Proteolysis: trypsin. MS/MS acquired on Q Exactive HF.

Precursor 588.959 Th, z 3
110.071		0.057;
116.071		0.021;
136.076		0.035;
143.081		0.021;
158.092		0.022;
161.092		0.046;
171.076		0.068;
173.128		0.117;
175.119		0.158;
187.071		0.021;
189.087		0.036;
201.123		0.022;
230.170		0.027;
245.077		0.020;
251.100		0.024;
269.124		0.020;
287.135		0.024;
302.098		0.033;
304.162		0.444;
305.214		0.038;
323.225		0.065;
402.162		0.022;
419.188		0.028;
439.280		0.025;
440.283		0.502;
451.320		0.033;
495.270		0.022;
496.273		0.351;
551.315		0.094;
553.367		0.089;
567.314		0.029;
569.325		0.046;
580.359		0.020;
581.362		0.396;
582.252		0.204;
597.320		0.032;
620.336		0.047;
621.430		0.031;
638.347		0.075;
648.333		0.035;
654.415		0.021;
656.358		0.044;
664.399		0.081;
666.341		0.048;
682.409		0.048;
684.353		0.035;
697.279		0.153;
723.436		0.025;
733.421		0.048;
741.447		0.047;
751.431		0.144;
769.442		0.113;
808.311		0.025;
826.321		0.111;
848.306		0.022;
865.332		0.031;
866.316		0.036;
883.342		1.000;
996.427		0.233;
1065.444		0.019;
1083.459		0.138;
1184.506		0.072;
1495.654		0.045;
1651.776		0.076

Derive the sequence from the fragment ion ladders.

At charge 3+, a precursor m/z of 588.959 gives a neutral mass of 1763.855 Da.

y fragments, read from the C-terminus, starting with one water and one proton (19.018):
y1 175.119: +156.101 = R
y2 304.162: +129.043 = E
y3 419.188: +115.026 = D
y4 582.252: +163.064 = Y
y5 697.279: +115.027 = D
y6 826.321: +129.042 = E
y7 883.342: +57.021 = G
y8 996.427: +113.085 = L/I
y9 1083.459: +87.032 = S
y10 1184.506: +101.047 = T
MH+ minus the last y ion: 580.36 = a gap, perhaps L/I + Y, after taking off the terminal +304.21

Take a proton (1.007) as the start and read the b series from the N-terminus:
b2 581.362: +580.355 = a gap, perhaps L/I + Y, after taking off the terminal +304.21
b3 682.409: +101.047 = T
b4 769.442: +87.033 = S

Result: <580.355>TSLGEDYDER, incomplete where a mass is shown. Mass does not tell L from I, so L stands for either.

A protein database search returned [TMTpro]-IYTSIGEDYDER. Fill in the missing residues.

The gap of 580.355 is [TMTpro]-IY, calculated 580.355.
Calculated mass 1763.854 Da; observed 1763.855 Da.

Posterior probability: 99%
Matched peaks:
y1 175.119
y2 304.162
y3 419.188
y4 582.252
y5 697.279
y6 826.321
y7 883.342
y8 996.427
y9 1083.459
y10 1184.506
b2 581.362
b3 682.409
b4 769.442
y1-NH3 158.092
y2-NH3 287.135
y3-NH3 402.162
y6-H2O 808.311
y7-H2O 865.332
y7-NH3 866.316
y9-H2O 1065.444
b3-H2O 664.399
b4-H2O 751.431
a2 553.367
a3 654.415
a4 741.447
int(TS-CO) 161.092
int(TS-H2O) 171.076
int(SI-CO) 173.128
int(GE) 187.071
int(TS) 189.087
int(SI) 201.123
int(ED) 245.077
int(GED) 302.098
imm. Y 136.076
whole tag 305.214